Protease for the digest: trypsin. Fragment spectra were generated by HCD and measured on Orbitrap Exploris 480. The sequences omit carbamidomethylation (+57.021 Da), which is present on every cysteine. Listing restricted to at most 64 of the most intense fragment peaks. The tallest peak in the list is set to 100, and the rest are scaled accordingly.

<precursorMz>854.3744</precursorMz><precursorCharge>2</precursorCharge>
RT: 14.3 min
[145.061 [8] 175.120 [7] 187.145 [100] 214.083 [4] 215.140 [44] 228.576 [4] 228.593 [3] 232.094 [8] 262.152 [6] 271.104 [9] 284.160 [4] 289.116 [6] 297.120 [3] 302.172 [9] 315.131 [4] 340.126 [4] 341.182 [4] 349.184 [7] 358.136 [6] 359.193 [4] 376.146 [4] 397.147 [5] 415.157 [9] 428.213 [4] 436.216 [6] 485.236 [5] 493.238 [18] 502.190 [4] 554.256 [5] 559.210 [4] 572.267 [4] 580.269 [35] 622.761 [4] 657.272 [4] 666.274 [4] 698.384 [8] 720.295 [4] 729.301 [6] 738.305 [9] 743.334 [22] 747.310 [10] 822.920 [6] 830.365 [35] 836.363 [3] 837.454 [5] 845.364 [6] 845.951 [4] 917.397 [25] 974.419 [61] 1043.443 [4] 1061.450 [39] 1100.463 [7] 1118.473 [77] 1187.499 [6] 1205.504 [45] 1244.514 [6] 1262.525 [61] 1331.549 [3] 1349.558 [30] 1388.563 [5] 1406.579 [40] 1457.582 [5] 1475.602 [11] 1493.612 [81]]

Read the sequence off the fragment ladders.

From precursor m/z 854.3744 and charge 2+, the neutral mass comes to 1706.734 Da.

y ions, from the C-terminus, starting at water plus a proton (19.018):
y1 175.120: +156.102 = R
y2 262.152: +87.032 = S
y3 349.184: +87.032 = S
y4 436.216: +87.032 = S
y5 493.238: +57.022 = G
y6 580.269: +87.031 = S
y7 743.334: +163.065 = Y
y8 830.365: +87.031 = S
y9 917.397: +87.032 = S
y10 974.419: +57.022 = G
y11 1061.450: +87.031 = S
y12 1118.473: +57.023 = G
y13 1205.504: +87.031 = S
y14 1262.525: +57.021 = G
y15 1349.558: +87.033 = S
y16 1406.579: +57.021 = G
y17 1493.612: +87.033 = S
MH+ exceeds the last y ion by 214.13, corresponding to possibly L/I + T (order not shown)

b series | from N-terminus | start H+ (1.007):
b2 215.140: +214.133 = possibly L/I + T (order not shown)
b3 302.172: +87.032 = S
b4 359.193: +57.021 = G

That gives <214.133>SGSGSGSGSSYSGSSSR; these steps do not settle the rest.

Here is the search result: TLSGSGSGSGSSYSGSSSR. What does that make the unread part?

Gap 214.133 -> TL (214.132)
The peptide's calculated mass is 1706.734 Da.

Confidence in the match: very high
Peak labels: 145.061 -> internal SG, 175.120 -> y1, 187.145 -> a2, 214.083 -> internal SGS-H2O, 215.140 -> b2, 232.094 -> internal SGS, 262.152 -> y2, 284.160 -> b3-H2O, 289.116 -> internal SGSG, 302.172 -> b3, 341.182 -> b4-H2O, 349.184 -> y3, 359.193 -> b4, 428.213 -> b5-H2O, 436.216 -> y4, 485.236 -> b6-H2O, 493.238 -> y5, 572.267 -> b7-H2O, 580.269 -> y6, 622.761 -> y14-H2O^2+, 666.274 -> y15-H2O^2+, 738.305 -> y17-H2O^2+, 743.334 -> y7, 747.310 -> y17^2+, 830.365 -> y8, 845.364 -> precursor-H2O^2+, 917.397 -> y9, 974.419 -> y10, 1043.443 -> y11-H2O, 1061.450 -> y11, 1100.463 -> y12-H2O, 1118.473 -> y12, 1187.499 -> y13-H2O, 1205.504 -> y13, 1244.514 -> y14-H2O, 1262.525 -> y14, 1331.549 -> y15-H2O, 1349.558 -> y15, 1388.563 -> y16-H2O, 1406.579 -> y16, 1475.602 -> y17-H2O, 1493.612 -> y17